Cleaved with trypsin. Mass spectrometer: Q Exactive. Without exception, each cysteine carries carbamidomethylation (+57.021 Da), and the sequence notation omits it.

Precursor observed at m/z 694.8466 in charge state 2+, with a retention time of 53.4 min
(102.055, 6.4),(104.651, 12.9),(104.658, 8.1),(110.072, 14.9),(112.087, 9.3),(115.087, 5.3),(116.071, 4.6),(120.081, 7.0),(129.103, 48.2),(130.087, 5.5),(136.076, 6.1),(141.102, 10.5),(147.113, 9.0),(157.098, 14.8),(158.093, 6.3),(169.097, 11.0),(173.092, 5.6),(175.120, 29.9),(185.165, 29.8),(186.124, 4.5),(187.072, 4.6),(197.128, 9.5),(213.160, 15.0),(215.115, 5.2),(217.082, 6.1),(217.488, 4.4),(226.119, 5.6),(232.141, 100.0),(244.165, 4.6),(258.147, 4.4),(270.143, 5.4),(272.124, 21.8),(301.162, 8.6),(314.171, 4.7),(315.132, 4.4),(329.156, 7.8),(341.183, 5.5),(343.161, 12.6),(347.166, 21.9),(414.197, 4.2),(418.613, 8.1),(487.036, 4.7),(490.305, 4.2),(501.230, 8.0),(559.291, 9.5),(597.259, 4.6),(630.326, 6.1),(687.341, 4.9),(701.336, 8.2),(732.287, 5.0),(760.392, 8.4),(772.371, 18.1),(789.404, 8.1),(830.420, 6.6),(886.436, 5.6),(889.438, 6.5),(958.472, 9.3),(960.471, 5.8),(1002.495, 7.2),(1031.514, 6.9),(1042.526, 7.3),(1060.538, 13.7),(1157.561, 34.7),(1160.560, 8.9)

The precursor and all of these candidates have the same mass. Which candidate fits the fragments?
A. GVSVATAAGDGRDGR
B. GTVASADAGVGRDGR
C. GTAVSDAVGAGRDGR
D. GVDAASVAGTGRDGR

D
Matched b and y ions: 7 for A, 7 for B, 7 for C and 13 for D.

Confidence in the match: 99%
Fragment ions: 112.087 = Imm-R-NH3 | 129.103 = a2 | 157.098 = b2 | 158.093 = y1-NH3 | 175.120 = y1 | 187.072 = int. DA | 215.115 = y2-NH3 | 232.141 = y2 | 258.147 = int. ASV | 272.124 = b3 | 329.156 = y3-H2O | 343.161 = b4 | 347.166 = y3 | 414.197 = b5 | 501.230 = b6 | 559.291 = y12++ | 701.336 = y7-NH3 | 772.371 = y8-NH3 | 789.404 = y8 | 886.436 = b11 | 958.472 = y10-NH3 | 1042.526 = b12 | 1157.561 = b13